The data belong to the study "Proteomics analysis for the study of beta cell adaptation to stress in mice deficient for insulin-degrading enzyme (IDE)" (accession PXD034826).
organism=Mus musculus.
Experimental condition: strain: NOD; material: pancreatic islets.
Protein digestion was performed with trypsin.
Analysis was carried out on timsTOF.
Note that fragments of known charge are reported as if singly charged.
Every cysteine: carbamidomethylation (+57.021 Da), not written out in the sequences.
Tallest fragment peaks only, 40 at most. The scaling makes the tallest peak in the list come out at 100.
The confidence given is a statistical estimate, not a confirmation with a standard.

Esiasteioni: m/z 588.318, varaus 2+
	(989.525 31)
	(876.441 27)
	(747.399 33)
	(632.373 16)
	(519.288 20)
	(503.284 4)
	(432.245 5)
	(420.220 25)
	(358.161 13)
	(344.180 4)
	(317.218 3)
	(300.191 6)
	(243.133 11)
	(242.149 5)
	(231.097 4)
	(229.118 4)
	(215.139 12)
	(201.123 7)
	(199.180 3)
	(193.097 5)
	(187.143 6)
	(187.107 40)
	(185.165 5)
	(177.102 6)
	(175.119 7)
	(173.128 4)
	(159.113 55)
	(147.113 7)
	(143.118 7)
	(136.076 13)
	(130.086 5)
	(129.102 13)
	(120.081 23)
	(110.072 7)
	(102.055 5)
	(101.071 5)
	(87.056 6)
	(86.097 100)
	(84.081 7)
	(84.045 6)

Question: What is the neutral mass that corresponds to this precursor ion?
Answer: By the relation M = (m/z − 1.00728) × 2, M is 1174.621 Da.

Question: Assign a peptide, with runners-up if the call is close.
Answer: SVLEDLVSTGR
Probability correct: 0.99

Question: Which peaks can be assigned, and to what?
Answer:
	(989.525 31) [y9]
	(876.441 27) [y8]
	(747.399 33) [y7]
	(632.373 16) [y6]
	(519.288 20) [y5]
	(503.284 4) [?]
	(432.245 5) [?]
	(420.220 25) [y4]
	(358.161 13) [int. LED]
	(344.180 4) [?]
	(317.218 3) [?]
	(300.191 6) [b3]
	(243.133 11) [int. LE]
	(242.149 5) [?]
	(231.097 4) [?]
	(229.118 4) [int. DL]
	(215.139 12) [int. LE-CO]
	(201.123 7) [int. DL-CO]
	(199.180 3) [?]
	(193.097 5) [?]
	(187.143 6) [?]
	(187.107 40) [b2]
	(185.165 5) [?]
	(177.102 6) [?]
	(175.119 7) [y1]
	(173.128 4) [?]
	(159.113 55) [a2]
	(147.113 7) [?]
	(143.118 7) [?]
	(136.076 13) [?]
	(130.086 5) [?]
	(129.102 13) [?]
	(120.081 23) [?]
	(110.072 7) [?]
	(102.055 5) [E immonium]
	(101.071 5) [?]
	(87.056 6) [?]
	(86.097 100) [L/I immonium]
	(84.081 7) [?]
	(84.045 6) [E-H2O immonium]